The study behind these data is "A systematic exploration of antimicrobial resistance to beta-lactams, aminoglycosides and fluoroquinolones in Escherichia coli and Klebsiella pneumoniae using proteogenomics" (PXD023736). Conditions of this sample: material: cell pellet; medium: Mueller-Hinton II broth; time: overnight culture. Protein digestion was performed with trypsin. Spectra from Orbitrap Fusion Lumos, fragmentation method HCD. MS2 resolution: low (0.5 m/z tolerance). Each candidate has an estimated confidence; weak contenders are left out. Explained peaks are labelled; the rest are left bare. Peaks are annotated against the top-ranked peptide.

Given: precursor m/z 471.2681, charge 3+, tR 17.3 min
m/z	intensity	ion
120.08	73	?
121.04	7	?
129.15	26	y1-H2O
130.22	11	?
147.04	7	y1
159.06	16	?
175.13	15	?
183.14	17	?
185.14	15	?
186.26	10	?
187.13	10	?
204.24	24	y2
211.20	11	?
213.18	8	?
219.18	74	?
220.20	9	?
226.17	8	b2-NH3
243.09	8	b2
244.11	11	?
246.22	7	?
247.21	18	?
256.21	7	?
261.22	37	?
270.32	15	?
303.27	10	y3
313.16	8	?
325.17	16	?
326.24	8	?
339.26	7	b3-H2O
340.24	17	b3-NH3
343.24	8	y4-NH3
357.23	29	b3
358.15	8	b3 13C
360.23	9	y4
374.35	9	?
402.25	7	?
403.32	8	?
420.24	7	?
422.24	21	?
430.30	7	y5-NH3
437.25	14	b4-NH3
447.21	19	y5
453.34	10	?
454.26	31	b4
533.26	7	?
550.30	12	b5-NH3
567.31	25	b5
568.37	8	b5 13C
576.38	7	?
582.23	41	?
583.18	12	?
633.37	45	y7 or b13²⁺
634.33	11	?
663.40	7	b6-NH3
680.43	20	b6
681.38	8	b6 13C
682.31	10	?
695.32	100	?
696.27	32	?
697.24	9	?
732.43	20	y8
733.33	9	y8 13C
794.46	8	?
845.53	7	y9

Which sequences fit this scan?
KNNPLLVGESGVGK (almost certain)

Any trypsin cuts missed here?
Yes, 1: after K1.

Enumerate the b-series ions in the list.
b2, b3, b4, b5 and b6.